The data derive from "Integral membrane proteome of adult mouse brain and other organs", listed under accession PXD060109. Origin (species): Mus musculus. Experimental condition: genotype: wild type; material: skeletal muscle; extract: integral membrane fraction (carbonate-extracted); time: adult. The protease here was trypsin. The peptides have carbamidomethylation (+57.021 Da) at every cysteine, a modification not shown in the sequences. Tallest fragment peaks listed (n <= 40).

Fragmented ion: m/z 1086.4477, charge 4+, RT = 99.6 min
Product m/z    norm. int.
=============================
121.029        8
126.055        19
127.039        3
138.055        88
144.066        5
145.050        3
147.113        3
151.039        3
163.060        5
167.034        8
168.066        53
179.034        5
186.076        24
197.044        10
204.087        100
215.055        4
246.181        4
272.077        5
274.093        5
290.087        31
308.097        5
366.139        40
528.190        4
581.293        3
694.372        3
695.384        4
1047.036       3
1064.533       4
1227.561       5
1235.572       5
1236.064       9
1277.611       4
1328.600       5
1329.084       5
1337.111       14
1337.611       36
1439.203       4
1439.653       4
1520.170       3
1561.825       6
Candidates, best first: not identified
Precursor neutral mass: 4341.762 Da